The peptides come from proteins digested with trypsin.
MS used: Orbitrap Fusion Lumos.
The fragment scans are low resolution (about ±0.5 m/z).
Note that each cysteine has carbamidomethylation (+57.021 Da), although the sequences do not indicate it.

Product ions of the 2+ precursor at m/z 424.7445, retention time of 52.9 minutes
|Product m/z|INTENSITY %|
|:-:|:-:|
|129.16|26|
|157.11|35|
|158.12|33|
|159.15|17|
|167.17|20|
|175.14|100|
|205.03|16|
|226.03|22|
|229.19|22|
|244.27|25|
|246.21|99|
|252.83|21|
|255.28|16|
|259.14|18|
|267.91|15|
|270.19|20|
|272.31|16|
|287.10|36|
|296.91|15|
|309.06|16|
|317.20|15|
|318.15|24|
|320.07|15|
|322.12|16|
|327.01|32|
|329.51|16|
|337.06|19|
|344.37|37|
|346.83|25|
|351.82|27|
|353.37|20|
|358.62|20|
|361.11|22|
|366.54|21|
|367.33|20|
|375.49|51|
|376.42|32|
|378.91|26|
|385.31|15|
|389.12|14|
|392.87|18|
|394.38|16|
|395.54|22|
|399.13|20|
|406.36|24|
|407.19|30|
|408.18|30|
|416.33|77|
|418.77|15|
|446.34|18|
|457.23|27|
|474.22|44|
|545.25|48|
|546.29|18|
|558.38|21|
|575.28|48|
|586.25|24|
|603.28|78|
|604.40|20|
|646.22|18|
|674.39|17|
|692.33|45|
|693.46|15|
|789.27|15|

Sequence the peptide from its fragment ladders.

The neutral mass calculated from the precursor m/z 424.7445 and charge 2+ is 847.474 Da.

Reading the y ions from the C-terminus, with water plus a proton (19.018) as the start:
y1 175.14: +156.12 = R
y2 246.21: +71.07 = A
y ion 545.25: +299.04 = possibly L/I + W
y ion 692.33: +147.08 = F
Remaining mass between the last y ion and MH+: 156.15 = R

Here is the b series, read from the N-terminus and starting from a proton (1.007):
b ion 361.11: +360.10 = a stretch of undetermined residues
b ion 474.22: +113.11 = L/I
b ion 603.28: +129.06 = E
b ion 674.39: +71.11 = A
Between the last b ion and the whole peptide (MH+ - H2O): 156.08 = R

Given the precursor mass, the b ion at 361.11 and the y ion at 545.25 break bonds that are 56.87 apart: G

Peptide: RFGIEAR | calculated mass: 847.466 Da. Note that the steps do not separate L from I.

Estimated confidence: near certain
Peak assignments: 129.16 a_1, 157.11 y_1-H2O, 175.14 y_1, 246.21 y_2, 287.10 b_2-NH3, 346.83 y_6²⁺, 361.11 b_3, 457.23 b_4-NH3, 474.22 b_4, 545.25 y_5, 546.29 y_5 M+1, 586.25 b_5-NH3, 603.28 b_5, 604.40 b_5 M+1, 674.39 b_6, 692.33 y_6, 693.46 y_6 M+1